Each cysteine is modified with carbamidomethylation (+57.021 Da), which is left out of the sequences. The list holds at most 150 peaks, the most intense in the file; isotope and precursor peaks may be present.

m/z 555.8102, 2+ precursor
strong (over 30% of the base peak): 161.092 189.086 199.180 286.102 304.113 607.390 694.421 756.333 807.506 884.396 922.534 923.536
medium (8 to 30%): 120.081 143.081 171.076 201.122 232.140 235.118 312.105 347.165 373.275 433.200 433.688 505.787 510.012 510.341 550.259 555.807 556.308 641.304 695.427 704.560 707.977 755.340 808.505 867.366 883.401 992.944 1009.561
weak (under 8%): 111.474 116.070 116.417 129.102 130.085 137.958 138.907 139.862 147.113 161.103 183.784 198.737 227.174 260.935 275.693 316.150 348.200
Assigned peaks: 129.102 = y1-H2O+, 130.085 = y1-NH3+, 147.113 = y1+, 161.092 = a2+, 171.076 = b2-H2O+, 189.086 = b2+, 199.180 = int. LL-CO, 201.122 = int. LS, 227.174 = int. LL, 235.118 = int. PH, 286.102 = b3-H2O+, 304.113 = b3+, 316.150 = int. SDL, 348.200 = int. PHL, 373.275 = y3+, 510.341 = y4+, 555.807 = prec++, 556.308 = prec++ 13C, 607.390 = y5+, 694.421 = y6+, 695.427 = y6+ 13C, 807.506 = y7+, 808.505 = y7+ 13C, 922.534 = y8+, 923.536 = y8+ 13C, 1009.561 = y9+
Putative peptide: TSDLSPHLLK (firm, 99%)
Modifications: none; Elemental formula: C49H83N13O16; Mass error: -2.0 ppm; Bond coverage: 8 of 9; Taxon: Homo sapiens; Measured neutral mass: 1109.606 Da; Order not fixed by the main ion series: none

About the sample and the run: Species sampled: Homo sapiens. Fragmented using HCD.